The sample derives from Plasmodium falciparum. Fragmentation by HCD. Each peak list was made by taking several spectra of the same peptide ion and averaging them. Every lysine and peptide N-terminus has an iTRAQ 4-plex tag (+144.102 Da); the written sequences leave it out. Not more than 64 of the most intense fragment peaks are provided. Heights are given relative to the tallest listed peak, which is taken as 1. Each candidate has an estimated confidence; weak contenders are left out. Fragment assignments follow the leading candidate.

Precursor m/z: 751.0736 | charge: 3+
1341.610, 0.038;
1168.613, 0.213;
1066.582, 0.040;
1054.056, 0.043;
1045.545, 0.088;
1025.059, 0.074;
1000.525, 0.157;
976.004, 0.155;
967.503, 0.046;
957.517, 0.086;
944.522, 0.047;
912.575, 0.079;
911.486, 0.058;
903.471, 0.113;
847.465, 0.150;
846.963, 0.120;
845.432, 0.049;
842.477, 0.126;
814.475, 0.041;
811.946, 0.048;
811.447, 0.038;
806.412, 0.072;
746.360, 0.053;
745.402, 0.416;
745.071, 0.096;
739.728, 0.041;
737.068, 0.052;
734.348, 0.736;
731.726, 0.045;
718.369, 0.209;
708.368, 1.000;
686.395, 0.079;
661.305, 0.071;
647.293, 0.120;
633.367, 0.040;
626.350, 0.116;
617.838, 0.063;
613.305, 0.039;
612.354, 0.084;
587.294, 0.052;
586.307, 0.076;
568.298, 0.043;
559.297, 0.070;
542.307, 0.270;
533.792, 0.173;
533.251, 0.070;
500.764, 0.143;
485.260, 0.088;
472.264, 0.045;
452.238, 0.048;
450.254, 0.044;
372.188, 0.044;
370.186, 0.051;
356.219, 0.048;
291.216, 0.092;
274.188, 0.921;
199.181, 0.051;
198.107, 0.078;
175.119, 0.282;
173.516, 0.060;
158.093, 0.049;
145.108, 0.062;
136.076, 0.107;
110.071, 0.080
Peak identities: 175.119 -> y1, 198.107 -> y3++, 806.412 -> y8, 903.471 -> y9, 1000.525 -> y10, 500.764 -> y10++, 1168.613 -> y12, 811.447 -> y16++, 846.963 -> y17++, 911.486 -> y18++, 976.004 -> y19++, 559.297 -> b3, 542.307 -> b8++, 626.350 -> b10++, 957.517 -> b18++, 158.093 -> y1-NH3, 967.503 -> y19-NH3++, 613.305 -> b4-NH3, 1066.582 -> b8-NH3, 533.792 -> b8-NH3++, 617.838 -> b10-NH3++, 745.071 -> prec-H2O+++, 745.402 -> prec-NH3+++, 136.076 -> immonium Y, 145.108 -> cleaved tag, 811.946 -> y16++ 13C, 847.465 -> y17++ 13C
Ranked matches: {"REEAPSLRPAPPPISGGGYR": "99%"}
Mods: only the fixed ones
Chemical formula: C96[13C]3H159N30[15N]O29
Matched intensity: 40%